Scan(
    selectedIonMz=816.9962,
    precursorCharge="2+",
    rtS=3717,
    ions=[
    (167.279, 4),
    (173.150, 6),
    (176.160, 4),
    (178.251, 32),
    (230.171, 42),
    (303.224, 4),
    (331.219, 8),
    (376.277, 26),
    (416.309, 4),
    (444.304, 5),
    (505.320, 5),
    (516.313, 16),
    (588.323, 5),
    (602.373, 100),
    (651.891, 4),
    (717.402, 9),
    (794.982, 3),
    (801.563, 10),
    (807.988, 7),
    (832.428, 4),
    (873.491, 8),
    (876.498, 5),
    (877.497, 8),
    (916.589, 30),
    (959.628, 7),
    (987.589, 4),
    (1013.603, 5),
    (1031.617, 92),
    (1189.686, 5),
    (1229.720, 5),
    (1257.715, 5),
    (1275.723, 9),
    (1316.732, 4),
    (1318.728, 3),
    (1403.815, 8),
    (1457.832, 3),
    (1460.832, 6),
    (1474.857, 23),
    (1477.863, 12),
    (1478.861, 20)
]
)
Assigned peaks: 376.277 is y1 +K(+229.16), 505.320 is y2 +E, 602.373 is y3 +P, 717.402 is y4 +D, 832.428 is y5 +D, 1189.686 is y6 +K(+229.16), 651.891 is y7++ +L, 331.219 is b1 +(+229.16)-T, 444.304 is b2 +L, 801.563 is b3 +K(+229.16), 916.589 is b4 +D, 1031.617 is b5 +D, 516.313 is b5++, 1257.715 is b7 +PE, 1013.603 is b5-H2O, 303.224 is a1, 416.309 is a2, 1229.720 is a7, 807.988 is prec-H2O++, 588.323 is int K(+229.16)DD, 230.171 is whole tag
Top hit: (+229.16)-TLK(+229.16)DDPEK(+229.16)
Confidence: 0.99
PTMs: a TMT 6/10/11-plex tag on the N-terminus, a TMT 6/10/11-plex tag on K3 and a TMT 6/10/11-plex tag on K8 | Backbone bonds with an ion: 7 of 7 | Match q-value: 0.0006 | Source protein: Mycofactocin maturase MftC (Dhaf_3352, B8G2M0) | Residues: 269-276 | Species: Desulfitobacterium hafniense | Measured neutral mass: 1631.978 Da

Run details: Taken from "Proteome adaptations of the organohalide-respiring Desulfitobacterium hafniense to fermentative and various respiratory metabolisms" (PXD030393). Sample: Desulfitobacterium hafniense DCB-2. The sample: strain: DCB-2; material: cells; extract: OFF-Gel peptide fraction; fraction: 03. The digestion used trypsin. Setup: Orbitrap Fusion Lumos, HCD.